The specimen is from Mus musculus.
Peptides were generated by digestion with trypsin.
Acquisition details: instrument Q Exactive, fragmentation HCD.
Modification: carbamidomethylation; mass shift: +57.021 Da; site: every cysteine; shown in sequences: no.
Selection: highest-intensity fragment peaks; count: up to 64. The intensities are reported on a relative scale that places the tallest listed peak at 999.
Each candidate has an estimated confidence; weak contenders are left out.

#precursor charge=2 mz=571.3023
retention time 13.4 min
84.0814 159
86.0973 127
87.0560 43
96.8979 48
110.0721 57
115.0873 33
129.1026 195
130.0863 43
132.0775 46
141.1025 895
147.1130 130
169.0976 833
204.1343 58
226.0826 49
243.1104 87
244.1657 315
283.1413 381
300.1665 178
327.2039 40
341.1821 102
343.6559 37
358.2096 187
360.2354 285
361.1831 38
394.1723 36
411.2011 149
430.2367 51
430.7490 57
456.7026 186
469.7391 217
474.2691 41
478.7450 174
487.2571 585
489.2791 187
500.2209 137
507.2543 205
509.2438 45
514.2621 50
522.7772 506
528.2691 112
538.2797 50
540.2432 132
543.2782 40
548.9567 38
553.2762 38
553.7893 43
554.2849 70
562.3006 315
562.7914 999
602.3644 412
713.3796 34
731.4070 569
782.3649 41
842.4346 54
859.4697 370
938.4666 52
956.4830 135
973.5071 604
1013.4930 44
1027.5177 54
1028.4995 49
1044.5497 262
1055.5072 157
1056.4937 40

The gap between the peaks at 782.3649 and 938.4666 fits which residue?
It works out to 156.1017, which fits arginine (R) (residue mass 156.1011).

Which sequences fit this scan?
PANQEIERGK
Confidence: 0.99

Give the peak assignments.
84.0814: Imm-K-NH3, 86.0973: Imm-L/I, 87.0560: Imm-N, 129.1026: y1-H2O, 130.0863: y1-NH3, 141.1025: a2, 147.1130: y1, 169.0976: b2, 204.1343: y2, 243.1104: internal NQ, 283.1413: b3, 360.2354: y3, 394.1723: b4-NH3, 411.2011: b4, 430.2367: y7^2, 469.7391: b8^2, 478.7450: y8-NH3^2, 487.2571: y8^2, 489.2791: y4, 514.2621: y9-NH3^2, 522.7772: y9^2, 540.2432: b5, 562.3006: precursor-H2O^2, 562.7914: precursor-NH3^2, 602.3644: y5, 731.4070: y6, 782.3649: b7, 842.4346: y7-NH3, 859.4697: y7, 938.4666: b8, 956.4830: y8-NH3, 973.5071: y8, 1027.5177: y9-NH3, 1044.5497: y9

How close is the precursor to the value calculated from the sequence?
The computed m/z is 571.3016; the error is therefore +1.1 ppm.

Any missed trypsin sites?
1 missed: after R8.